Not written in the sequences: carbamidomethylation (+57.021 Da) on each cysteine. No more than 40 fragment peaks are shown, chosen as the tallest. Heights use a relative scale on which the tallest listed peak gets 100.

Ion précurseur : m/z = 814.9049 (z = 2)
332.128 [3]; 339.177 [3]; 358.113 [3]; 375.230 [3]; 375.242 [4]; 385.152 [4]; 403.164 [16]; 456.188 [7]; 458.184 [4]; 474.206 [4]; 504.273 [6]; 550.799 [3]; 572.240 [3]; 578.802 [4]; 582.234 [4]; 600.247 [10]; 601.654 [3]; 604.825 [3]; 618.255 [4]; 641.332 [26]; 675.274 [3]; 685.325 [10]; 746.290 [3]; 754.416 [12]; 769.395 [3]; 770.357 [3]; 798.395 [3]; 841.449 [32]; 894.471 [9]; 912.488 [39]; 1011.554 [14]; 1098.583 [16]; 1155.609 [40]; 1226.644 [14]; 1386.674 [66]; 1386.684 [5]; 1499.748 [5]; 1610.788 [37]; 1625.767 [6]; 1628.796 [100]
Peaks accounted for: 375.230 [y3], 385.152 [b3-H2O], 403.164 [b3], 456.188 [b4-H2O], 474.206 [b4], 504.273 [y4], 600.247 [b6-H2O], 604.825 [y12-H2O^2+], 618.255 [b6], 641.332 [y5], 685.325 [y13-NH3^2+], 754.416 [y6], 770.357 [b8-H2O], 841.449 [y7], 894.471 [y8-H2O], 912.488 [y8], 1011.554 [y9], 1098.583 [y10], 1155.609 [y11], 1226.644 [y12], 1386.684 [y13], 1499.748 [y14], 1628.796 [parent]
Peptide call: EICAGSVASLHESIR, probability 0.99
Mods: only the fixed ones
Molecular formula: C67H113N21O24S
Matched intensity: 72%
Order not fixed by the main ion series: S13-R15

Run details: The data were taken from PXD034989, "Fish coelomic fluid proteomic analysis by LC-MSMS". Peptides were generated by digestion with trypsin. Run on timsTOF Pro.